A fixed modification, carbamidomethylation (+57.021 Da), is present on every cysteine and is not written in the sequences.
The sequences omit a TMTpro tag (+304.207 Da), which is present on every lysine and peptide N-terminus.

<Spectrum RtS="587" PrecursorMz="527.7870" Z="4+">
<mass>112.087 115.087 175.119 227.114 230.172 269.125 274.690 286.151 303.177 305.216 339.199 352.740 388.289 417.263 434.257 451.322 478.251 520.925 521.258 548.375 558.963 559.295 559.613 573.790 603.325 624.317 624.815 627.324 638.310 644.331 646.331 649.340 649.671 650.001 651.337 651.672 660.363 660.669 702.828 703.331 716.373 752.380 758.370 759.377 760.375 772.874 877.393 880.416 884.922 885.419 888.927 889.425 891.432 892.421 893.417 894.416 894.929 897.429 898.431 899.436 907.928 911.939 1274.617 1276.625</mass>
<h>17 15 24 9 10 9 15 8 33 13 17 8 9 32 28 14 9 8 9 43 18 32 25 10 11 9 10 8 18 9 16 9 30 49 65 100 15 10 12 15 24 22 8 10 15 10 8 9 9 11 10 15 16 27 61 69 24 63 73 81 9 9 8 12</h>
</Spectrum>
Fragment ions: 112.09 immonium R-NH3, 274.69 y2++, 305.22 intact tag, 339.20 b3++, 352.74 y3++, 417.26 y4++, 434.26 b1+, 451.32 y1+, 520.93 b10+++, 521.26 b10+++ isotope, 548.38 y2+, 558.96 y11+++, 559.30 y11+++ isotope, 573.79 b7++, 603.33 y7++, 638.31 b8++, 660.36 b3-NH3+, 702.83 b9++, 703.33 b9++ isotope, 716.37 y9++
Candidate: ESRPENEEERPK (firm)
PTMs: only the fixed ones; Molecular formula: C76[13C]14H148N22[15N]4O31; Precursor mass error: +1.6 ppm; Bonds covered: 8 of 11; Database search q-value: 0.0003; Species: Homo sapiens; Observed mass: 2107.119 Da

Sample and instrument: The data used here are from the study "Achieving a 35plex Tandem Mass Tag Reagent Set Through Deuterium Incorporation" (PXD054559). Organism(s): Homo sapiens. Experimental condition: material: cells. Digestion of the proteins employed trypsin. Fragmentation used: HCD.